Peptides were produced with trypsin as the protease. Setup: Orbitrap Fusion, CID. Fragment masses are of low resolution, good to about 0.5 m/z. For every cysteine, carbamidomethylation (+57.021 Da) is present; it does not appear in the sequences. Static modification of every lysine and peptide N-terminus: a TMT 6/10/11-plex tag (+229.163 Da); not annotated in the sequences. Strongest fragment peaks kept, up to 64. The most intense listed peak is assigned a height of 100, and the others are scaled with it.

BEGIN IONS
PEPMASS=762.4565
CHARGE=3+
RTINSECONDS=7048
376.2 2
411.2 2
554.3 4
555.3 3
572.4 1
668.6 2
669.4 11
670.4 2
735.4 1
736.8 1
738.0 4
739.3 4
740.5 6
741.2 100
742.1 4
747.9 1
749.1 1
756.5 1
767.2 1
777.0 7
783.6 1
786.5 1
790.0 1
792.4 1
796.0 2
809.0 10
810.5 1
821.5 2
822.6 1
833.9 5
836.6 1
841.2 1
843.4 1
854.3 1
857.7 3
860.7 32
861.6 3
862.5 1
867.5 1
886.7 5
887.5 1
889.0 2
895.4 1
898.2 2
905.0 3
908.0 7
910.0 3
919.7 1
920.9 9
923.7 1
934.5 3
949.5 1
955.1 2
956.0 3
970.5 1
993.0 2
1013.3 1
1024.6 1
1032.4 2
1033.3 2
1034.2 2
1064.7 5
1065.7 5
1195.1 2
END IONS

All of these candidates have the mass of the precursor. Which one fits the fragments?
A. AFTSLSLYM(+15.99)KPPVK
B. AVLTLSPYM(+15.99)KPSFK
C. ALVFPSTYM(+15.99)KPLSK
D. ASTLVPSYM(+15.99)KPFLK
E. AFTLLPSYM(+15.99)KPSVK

Answer: A
Matched b and y ions per candidate: 12 for A, 8 for B, 5 for C, 5 for D and 5 for E.

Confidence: 99%
Assigned peaks:
669.4: y4+
993.0: y13++
809.0: b10++
857.7: b11++
670.4: y4+ isotope